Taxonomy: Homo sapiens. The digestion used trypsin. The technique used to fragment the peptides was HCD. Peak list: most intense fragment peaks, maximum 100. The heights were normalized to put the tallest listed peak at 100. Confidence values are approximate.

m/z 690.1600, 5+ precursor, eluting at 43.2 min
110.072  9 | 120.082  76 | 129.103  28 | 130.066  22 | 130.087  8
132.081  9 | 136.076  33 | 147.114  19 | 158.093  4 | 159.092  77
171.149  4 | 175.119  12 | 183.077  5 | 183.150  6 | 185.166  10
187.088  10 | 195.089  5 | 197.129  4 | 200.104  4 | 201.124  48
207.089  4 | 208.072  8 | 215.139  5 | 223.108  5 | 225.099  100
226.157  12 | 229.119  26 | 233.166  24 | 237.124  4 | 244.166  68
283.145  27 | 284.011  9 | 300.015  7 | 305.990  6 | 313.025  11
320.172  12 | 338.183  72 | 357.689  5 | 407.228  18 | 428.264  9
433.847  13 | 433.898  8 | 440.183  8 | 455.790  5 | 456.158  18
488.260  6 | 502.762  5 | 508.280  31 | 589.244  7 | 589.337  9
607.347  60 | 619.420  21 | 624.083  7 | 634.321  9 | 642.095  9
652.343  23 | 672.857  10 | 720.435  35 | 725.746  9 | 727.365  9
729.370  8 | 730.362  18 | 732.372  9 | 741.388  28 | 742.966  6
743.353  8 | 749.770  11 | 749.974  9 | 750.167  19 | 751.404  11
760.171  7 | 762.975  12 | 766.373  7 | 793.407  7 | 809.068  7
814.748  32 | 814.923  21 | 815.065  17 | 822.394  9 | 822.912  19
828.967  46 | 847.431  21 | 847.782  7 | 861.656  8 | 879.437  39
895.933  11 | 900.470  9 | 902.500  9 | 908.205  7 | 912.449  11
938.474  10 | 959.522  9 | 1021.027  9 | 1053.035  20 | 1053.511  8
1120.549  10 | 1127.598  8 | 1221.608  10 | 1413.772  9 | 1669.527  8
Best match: LPPFC(+57.02)RGKMEEIANFPVRPSDVWIVTYPK (90%)
Modifications: carbamidomethylation on C5 | Cleavages seen: 11 of 28 | From protein: Sulfotransferase 4A1 (SULT4A1, Q9BR01) | Neutral mass: 3445.764 Da
Ion assignments: imm. F (120.08), y1-H2O (129.10), y1-NH3 (130.09), imm. Y (136.08), y1 (147.11), imm. W (159.09), a2 (183.15), y2-H2O (226.16), y2 (244.17), y3 (407.23), y4 (508.28), y5-H2O (589.34), y5 (607.35), int(PVRPSD) (652.34), y6 (720.44), b21^3+ (814.75), b14^2+ (822.39), y14^2+ (828.97), b22^3+ (847.78), b15^2+ (895.93), y15^2+ (902.50), y16^2+ (959.52), b21^2+ (1221.61)